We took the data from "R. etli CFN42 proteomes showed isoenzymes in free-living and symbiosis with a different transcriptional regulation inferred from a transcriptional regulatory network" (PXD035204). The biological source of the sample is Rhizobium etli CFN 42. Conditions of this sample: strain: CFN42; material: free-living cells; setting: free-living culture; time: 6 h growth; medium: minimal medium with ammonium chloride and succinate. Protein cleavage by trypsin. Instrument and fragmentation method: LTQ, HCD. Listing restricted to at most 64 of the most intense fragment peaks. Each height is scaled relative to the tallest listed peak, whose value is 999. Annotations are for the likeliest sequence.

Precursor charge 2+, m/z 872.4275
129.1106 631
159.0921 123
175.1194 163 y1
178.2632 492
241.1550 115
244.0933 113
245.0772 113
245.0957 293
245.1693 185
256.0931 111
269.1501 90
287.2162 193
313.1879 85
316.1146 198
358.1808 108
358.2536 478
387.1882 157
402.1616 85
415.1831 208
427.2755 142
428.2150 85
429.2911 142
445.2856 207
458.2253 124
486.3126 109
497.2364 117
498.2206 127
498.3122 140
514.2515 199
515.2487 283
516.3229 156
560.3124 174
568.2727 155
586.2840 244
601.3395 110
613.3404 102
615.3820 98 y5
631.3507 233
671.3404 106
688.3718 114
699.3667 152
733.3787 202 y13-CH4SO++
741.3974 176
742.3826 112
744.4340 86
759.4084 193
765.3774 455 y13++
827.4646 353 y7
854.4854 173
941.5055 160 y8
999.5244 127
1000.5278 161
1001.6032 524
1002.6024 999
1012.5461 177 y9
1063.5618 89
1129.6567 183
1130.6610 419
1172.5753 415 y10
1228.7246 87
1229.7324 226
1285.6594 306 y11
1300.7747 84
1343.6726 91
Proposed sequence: DVPM[Oxidation]IC[Carbamidomethyl]ANPDLVVER
P(correct): 99%
Cleavages seen: 8 of 14; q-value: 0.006; Taxon: Rhizobium etli; Neutral mass: 1742.840 Da